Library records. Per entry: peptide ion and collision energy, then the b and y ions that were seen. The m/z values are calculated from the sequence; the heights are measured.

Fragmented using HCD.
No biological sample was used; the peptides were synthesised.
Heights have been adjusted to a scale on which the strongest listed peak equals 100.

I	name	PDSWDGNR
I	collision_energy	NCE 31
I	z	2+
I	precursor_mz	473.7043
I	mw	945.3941
#mz|Relative [%]|Annotation
175.12|17.72|y1
213.09|48.97|b2
289.16|1.90|y2
300.12|21.04|b3
346.18|70.85|y3
461.21|45.02|y4
486.20|0.77|b4
601.23|2.97|b5
647.29|32.23|y5
734.32|100.00|y6
849.35|96.14|y7
END

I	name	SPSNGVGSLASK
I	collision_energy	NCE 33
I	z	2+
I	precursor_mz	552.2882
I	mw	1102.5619
#mz|Relative [%]|Annotation
147.11|93.07|y1
185.09|96.83|b2
234.14|42.29|y2
272.12|24.52|b3
305.18|35.01|y3
386.17|9.54|b4
418.27|13.32|y4
505.30|14.65|y5
508.77|100.00|y11++
562.32|87.50|y6
661.39|16.93|y7
718.41|59.72|y8
832.45|41.60|y9
919.48|84.08|y10
957.46|10.85|b11
END

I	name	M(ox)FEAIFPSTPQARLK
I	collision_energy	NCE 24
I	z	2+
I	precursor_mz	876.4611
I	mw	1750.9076
#mz|Relative [%]|Annotation
147.11|3.27|y1
260.20|1.89|y2
295.11|19.31|b2
416.30|1.40|y3
424.15|18.44|b3
487.34|1.64|y4
495.19|40.01|b4
499.29|1.25|y9++
572.83|3.95|y10++
608.27|27.22|b5
664.89|4.52|y12++
712.45|12.59|y6
729.41|3.24|y13++
755.34|22.47|b6
803.41|2.39|b14++
813.49|2.88|y7
900.53|3.74|y8
997.58|100.00|y9
1040.48|1.69|b9
1144.65|59.96|y10
1257.73|14.01|y11
1328.77|10.29|y12
1457.81|3.17|y13
END

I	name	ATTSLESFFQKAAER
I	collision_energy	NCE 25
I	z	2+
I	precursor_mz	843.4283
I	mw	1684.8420
#mz|Relative [%]|Annotation
173.09|2.91|b2
175.12|28.12|y1
304.16|5.00|y2
361.17|17.38|b4
375.20|28.25|y3
446.24|39.94|y4
474.26|14.92|b5
542.28|3.82|y9++
574.33|29.10|y5
603.30|20.47|b6
606.80|16.60|y10++
663.35|22.91|y11++
690.33|4.43|b7
702.39|28.83|y6
706.86|43.43|y12++
757.39|67.29|y13++
807.91|18.91|y14++
837.40|10.25|b8
849.46|59.28|y7
984.47|3.94|b9
996.53|38.77|y8
1083.56|100.00|y9
1212.60|77.00|y10
1311.66|12.52|b12
1325.68|12.43|y11
1412.72|8.64|y12
1511.74|9.11|b14
1513.76|4.36|y13
END

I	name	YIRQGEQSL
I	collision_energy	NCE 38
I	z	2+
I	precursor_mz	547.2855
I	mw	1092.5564
#mz|Relative [%]|Annotation
132.10|45.51|y1
219.13|41.41|y2
277.15|7.44|b2
374.19|5.54|b6++
433.26|23.05|b3
561.31|6.76|b4
618.34|16.49|b5
747.38|100.00|b6
817.42|33.79|y7
875.44|44.56|b7
930.50|6.68|y8
962.47|8.62|b8
END

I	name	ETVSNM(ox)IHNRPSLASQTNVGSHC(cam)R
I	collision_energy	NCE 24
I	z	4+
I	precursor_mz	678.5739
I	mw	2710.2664
#mz|Relative [%]|Annotation
175.12|3.33|y1
231.10|17.82|b2
280.12|4.01|y4++
308.63|13.64|y5++
330.17|6.12|b3
335.15|4.43|y2
358.17|20.09|y6++
415.19|8.36|y7++
465.71|7.86|y8++
472.21|8.17|y3
557.28|3.21|y15+++
559.24|11.61|y4
595.29|14.76|y16+++
599.79|6.49|b10++
616.26|100.00|y5
628.31|5.37|b17+++
640.98|20.42|y17+++
665.32|9.58|y12++
666.32|11.69|b18+++
678.67|93.99|y18+++
699.34|6.41|b19+++
715.33|20.31|y6
727.68|9.78|y19+++
757.36|7.75|y14++
765.70|21.50|y20+++
794.71|76.61|y21+++
827.40|6.47|b15++
827.73|38.45|y22+++
829.37|13.37|y7
861.42|4.46|y23+++
891.43|13.01|b16++
892.43|7.27|y16++
928.42|4.82|b8
930.42|7.10|y8
941.96|13.82|b17++
960.96|4.42|y17++
998.98|29.22|b18++
1048.51|5.51|b19++
END